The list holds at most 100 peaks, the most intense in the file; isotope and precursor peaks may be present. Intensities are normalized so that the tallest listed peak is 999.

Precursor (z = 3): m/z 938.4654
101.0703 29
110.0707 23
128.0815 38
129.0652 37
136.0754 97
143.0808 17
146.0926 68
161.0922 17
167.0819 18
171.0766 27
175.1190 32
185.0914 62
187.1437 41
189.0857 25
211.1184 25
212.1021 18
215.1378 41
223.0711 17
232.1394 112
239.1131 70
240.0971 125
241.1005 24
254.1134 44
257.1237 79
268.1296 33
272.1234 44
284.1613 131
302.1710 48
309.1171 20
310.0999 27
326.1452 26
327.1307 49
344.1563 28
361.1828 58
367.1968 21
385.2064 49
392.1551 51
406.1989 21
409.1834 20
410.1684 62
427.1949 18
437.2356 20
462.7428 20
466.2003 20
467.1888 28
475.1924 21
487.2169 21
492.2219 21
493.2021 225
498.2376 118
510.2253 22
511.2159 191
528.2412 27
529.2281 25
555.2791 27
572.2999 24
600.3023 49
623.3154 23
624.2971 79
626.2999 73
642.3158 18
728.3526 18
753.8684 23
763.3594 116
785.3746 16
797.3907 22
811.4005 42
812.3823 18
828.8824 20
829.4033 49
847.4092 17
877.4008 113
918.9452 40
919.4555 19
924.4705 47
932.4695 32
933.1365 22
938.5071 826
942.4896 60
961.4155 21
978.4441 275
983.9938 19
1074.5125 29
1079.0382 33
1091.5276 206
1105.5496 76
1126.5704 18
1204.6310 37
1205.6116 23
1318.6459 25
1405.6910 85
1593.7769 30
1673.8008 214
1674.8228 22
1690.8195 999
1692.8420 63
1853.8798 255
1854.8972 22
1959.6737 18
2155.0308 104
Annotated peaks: 175.1190 -> y_1, 232.1394 -> y_2, 361.1828 -> y_3, 498.2376 -> y_4, 626.2999 -> y_5, 763.3594 -> y_6, 877.4008 -> y_7, 978.4441 -> y_8, 1091.5276 -> y_9, 1204.6310 -> y_10, 1318.6459 -> y_11, 1405.6910 -> y_12, 753.8684 -> y_13++, 1593.7769 -> y_14, 797.3907 -> y_14++, 1690.8195 -> y_15, 1853.8798 -> y_16, 983.9938 -> y_17++, 2155.0308 -> y_19, 257.1237 -> b_2, 344.1563 -> b_3, 847.4092 -> b_8, 961.4155 -> y_8-NH3, 1074.5125 -> y_9-NH3, 1673.8008 -> y_15-NH3, 918.9452 -> y_16-NH3++, 239.1131 -> b_2-H2O, 240.0971 -> b_2-NH3, 326.1452 -> b_3-H2O, 327.1307 -> b_3-NH3, 427.1949 -> b_4-H2O, 528.2412 -> b_5-H2O, 529.2281 -> b_5-NH3, 642.3158 -> b_6-NH3, 728.3526 -> b_7-H2O, 829.4033 -> b_8-H2O, 942.4896 -> b_9-H2O, 1105.5496 -> b_10-H2O, 101.0703 -> a_1, 932.4695 -> prec-H2O+++, 161.0922 -> int(ST-CO), 167.0819 -> int(PS-H2O), 171.0766 -> int(ST-H2O), 185.0914 -> int(PS), 187.1437 -> int(TL-CO), 189.0857 -> int(ST), 215.1378 -> int(TL), 284.1613 -> int(TLS-H2O), 302.1710 -> int(TLS), 487.2169 -> int(PSTSN), 110.0707 -> immonium H, 136.0754 -> immonium Y, 241.1005 -> b_2-NH3 M+1, 1854.8972 -> y_16 M+1
Matches:
* QQSTTLSTLYPSTSNLLTNHQHEGR | high, 99%
Chemical formula: C118H189N37O43
Calculated monoisotopic mass: 2812.3740 Da
Bonds covered: 20 of 24
Neutral mass: 2812.374 Da
Order taken from the database: T4-L6, S7-T8

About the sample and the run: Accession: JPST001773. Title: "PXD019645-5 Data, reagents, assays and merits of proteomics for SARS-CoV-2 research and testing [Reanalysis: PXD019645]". Cell lysate digested and fractionated offline (about 48 fractions); fractions analysed by LC-MS/MS on an Orbitrap Fusion Lumos, processed with MaxQuant. Proteolysis: trypsin. Recorded on Orbitrap Fusion Lumos.